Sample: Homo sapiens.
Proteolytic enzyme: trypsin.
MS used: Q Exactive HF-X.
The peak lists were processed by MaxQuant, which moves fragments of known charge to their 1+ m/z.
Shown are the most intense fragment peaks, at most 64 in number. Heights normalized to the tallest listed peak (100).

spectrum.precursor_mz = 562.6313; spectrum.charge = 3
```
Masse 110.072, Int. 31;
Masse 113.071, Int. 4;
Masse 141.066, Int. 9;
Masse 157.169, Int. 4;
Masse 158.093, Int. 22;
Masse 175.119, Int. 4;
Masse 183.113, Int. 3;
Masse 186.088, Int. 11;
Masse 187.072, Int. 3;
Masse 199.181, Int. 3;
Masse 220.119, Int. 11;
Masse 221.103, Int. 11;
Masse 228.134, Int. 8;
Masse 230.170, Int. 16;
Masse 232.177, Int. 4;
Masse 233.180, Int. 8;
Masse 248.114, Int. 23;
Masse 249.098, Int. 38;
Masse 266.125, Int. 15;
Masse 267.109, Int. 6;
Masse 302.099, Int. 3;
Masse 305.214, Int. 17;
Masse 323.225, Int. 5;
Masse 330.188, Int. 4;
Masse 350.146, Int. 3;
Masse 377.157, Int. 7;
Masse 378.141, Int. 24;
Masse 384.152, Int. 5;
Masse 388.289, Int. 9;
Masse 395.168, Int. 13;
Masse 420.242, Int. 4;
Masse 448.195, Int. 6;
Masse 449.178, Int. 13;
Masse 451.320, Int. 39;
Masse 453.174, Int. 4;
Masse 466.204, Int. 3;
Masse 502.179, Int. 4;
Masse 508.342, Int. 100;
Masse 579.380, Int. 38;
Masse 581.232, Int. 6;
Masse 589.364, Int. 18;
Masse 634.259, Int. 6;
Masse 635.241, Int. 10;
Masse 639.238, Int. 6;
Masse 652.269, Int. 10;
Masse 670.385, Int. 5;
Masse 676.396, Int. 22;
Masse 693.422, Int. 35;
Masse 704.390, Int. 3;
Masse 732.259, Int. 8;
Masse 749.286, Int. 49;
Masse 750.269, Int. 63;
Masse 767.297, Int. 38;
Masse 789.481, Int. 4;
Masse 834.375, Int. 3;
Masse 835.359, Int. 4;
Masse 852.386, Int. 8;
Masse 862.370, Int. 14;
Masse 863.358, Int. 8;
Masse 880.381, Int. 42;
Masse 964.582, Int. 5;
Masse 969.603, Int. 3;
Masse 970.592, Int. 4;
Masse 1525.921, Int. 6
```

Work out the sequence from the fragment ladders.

With m/z 562.6313 and charge 3+, the precursor has a neutral mass of 1684.872 Da.

Starting from water plus a proton (19.018), the y series reads from the C-terminus:
y1 451.320: +432.302 = K(+304.21)
y2 508.342: +57.022 = G
y3 579.380: +71.038 = A
y4 693.422: +114.042 = N
Last y ion to whole peptide (MH+): 992.46 = residues not identified by this step

b series, N-terminal end first, starting from the mass of a proton (1.007):
b2 266.125: +265.118 = maybe H + Q; order not shown
b3 395.168: +129.043 = E
b4 466.204: +71.036 = A
b5 581.232: +115.028 = D
b6 652.269: +71.037 = A
b7 767.297: +115.028 = D
b8 880.381: +113.084 = L/I

Between the cleavages of b 880.381 and y 693.422, by the precursor mass: 113.08 = L/I

What the steps support is [gap 265.118]EADADLLNAGK[+304.2071]; they leave the rest open. L stands for leucine or isoleucine, which have the same mass.

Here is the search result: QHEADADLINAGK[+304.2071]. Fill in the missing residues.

QH weighs 265.117, for the gap of 265.118.
Whole peptide: calculated 1684.871 Da, measured 1684.872.

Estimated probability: 99%
Fragment annotation:
* 110.07 = immonium H
* 158.09 = internal NA-CO
* 186.09 = internal NA
* 187.07 = internal AD
* 228.13 = internal IN
* 248.11 = b2-H2O
* 249.10 = b2-NH3
* 266.13 = b2
* 267.11 = internal HE
* 302.10 = internal DAD
* 305.21 = intact tag
* 377.16 = b3-H2O
* 378.14 = b3-NH3
* 384.15 = b7²⁺
* 395.17 = b3
* 448.20 = b4-H2O
* 449.18 = b4-NH3
* 451.32 = y1
* 453.17 = internal HEAD
* 466.20 = b4
* 508.34 = y2
* 579.38 = y3
* 581.23 = b5
* 634.26 = b6-H2O
* 635.24 = b6-NH3
* 652.27 = b6
* 676.40 = y4-NH3
* 693.42 = y4
* 749.29 = b7-H2O
* 750.27 = b7-NH3
* 767.30 = b7
* 789.48 = y5-NH3
* 852.39 = a8
* 862.37 = b8-H2O
* 863.36 = b8-NH3
* 880.38 = b8